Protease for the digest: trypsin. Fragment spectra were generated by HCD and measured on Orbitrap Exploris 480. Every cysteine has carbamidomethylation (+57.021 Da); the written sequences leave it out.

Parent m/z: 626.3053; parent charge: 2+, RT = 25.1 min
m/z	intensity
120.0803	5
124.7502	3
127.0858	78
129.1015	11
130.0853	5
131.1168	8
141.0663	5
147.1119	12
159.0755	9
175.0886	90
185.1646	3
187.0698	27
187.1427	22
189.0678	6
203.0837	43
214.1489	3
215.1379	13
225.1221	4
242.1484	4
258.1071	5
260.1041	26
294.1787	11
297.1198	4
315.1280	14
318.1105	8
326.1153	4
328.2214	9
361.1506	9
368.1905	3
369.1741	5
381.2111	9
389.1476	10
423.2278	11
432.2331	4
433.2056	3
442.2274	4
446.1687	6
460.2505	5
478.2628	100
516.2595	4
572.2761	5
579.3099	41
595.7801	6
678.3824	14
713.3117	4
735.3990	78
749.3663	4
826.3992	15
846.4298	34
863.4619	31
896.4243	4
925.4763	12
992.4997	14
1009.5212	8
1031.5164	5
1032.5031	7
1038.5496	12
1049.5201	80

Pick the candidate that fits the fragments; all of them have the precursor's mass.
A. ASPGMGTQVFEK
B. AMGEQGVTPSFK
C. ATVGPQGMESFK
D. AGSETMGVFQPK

The answer is B.

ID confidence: 99%
Fragment annotation: 478.2628 is y4 | 175.0886 is a2 | 1049.5201 is y10 | 735.3990 is y7 | 203.0837 is b2 | 579.3099 is y5 | 846.4298 is y8-NH3 | 863.4619 is y8 | 187.0698 is int GE | 260.1041 is b3 | 992.4997 is y9 | 678.3824 is y6 | 315.1280 is int GEQ | 147.1119 is y1 | 129.1015 is y1-H2O | 423.2278 is y8-H2O++ | 294.1787 is y2 | 389.1476 is b4 | 159.0755 is int GE-CO | 381.2111 is y3 | 361.1506 is a4 | 318.1105 is int MGE | 1032.5031 is y10-NH3 | 189.0678 is int MG | 446.1687 is int MGEQ | 130.0853 is y1-NH3 | 120.0803 is imm F | 258.1071 is int EQ | 460.2505 is y4-H2O | 1031.5164 is y10-H2O | 516.2595 is y10-H2O++ | 297.1198 is int GEQ-H2O | 432.2331 is y8++ | 433.2056 is int TPSF